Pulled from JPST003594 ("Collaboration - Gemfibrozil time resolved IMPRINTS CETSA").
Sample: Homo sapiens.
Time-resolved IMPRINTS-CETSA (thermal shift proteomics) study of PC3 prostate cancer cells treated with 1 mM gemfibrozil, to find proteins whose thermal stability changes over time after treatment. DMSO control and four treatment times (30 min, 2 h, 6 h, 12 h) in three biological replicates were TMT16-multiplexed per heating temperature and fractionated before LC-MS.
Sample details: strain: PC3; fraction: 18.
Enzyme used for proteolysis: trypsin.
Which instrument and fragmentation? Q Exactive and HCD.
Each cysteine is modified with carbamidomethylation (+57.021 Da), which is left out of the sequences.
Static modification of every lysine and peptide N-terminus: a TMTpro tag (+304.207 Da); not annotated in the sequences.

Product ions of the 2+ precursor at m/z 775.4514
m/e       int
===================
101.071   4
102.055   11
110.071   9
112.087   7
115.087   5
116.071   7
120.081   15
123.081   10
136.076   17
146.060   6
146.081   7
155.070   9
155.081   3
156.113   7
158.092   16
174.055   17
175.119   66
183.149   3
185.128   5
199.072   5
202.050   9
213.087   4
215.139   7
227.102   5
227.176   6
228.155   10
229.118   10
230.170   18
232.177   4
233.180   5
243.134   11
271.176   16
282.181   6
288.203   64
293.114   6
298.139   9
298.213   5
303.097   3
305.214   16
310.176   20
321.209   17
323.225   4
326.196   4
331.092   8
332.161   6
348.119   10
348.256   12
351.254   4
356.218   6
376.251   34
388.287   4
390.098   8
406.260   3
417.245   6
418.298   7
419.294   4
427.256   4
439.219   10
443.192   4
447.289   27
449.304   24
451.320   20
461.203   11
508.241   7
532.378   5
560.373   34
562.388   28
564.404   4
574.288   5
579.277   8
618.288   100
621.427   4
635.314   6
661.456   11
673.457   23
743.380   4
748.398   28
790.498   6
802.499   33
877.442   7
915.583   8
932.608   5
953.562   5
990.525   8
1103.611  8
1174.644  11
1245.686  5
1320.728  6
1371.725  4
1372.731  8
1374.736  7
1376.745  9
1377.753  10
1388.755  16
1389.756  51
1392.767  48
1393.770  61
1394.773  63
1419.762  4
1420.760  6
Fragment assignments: imm E at 102.055; imm R-NH3 at 112.087; y1-NH3 at 158.092; y1 at 175.119; y2-NH3 at 271.176; y2 at 288.203; ALL internal at 298.213; whole tag at 305.214; a1 at 348.256; LLE internal at 356.218; b1 at 376.251; y3 at 417.245; a2 at 419.294; ALLE internal at 427.256; ELW(diox)-H2O internal at 443.192; b2 at 447.289; ELW(diox) internal at 461.203; a3 at 532.378; b3 at 560.373; LELW(diox) internal at 574.288; y4-NH3 at 618.288; y4 at 635.314; b4 at 673.457; y5 at 748.398; b5 at 802.499; y6 at 877.442; b6 at 915.583; y7 at 990.525; y8 at 1103.611; y9 at 1174.644
Potential peptides:
* AALLELW(diox)ELR (prob. 90%)
Modified residues: dioxidation on W7 | Elemental formula: C65[13C]7H117N15[15N]2O20 | Cleavages seen: 9 of 9 | Protein match: Spectrin alpha chain, non-erythrocytic 1 (SPTAN1, Q13813) | Organism: Homo sapiens